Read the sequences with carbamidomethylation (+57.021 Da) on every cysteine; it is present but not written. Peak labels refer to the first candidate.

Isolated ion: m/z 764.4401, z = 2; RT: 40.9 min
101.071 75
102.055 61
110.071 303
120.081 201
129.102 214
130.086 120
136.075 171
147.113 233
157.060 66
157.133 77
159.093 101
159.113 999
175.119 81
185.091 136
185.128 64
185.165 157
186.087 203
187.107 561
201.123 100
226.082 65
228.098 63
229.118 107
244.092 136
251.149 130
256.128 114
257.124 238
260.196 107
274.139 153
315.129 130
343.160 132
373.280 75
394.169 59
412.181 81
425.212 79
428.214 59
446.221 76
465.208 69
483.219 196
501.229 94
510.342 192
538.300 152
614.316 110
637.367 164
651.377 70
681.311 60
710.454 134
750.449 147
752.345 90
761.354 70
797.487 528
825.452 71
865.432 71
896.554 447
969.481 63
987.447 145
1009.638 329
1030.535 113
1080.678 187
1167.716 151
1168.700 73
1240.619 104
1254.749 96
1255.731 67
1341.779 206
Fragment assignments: 147.113 (y1), 260.196 (y2), 373.280 (y3), 510.342 (y4), 710.454 (y6), 797.487 (y7), 896.554 (y8), 1009.638 (y9), 1080.678 (y10), 1167.716 (y11), 1254.749 (y12), 1341.779 (y13), 187.107 (b2), 274.139 (b3), 129.102 (y1-H2O), 130.086 (y1-NH3), 256.128 (b3-H2O), 343.160 (b4-H2O), 501.229 (b6-H2O), 614.316 (b7-H2O), 159.113 (a2), 157.133 (int AL-CO), 185.128 (int AL), 201.123 (int SL), 251.149 (int LH), 425.212 (int SSLH), 110.071 (imm. H)
Interpretation: SVSSSALVSSLHLLK - 0.99
Modifications: none | Elemental formula: C67H118N18O22 | Calculated monoisotopic mass: 1526.8668 Da | Mass error: -0.8 ppm | Cleavages seen: 12 of 14 | Protein match: Coatomer subunit gamma-1 (COPG1, Q9Y678)

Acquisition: organism=Homo sapiens. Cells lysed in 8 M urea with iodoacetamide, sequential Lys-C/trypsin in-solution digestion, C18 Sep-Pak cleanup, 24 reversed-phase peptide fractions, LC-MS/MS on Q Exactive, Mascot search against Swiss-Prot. Conditions of this sample: run type: fraction series; strain: MHCC97H; material: cells; health: hepatocellular carcinoma; method: Q Exactive, data-dependent LC-MS/MS. Acquired with HCD fragmentation.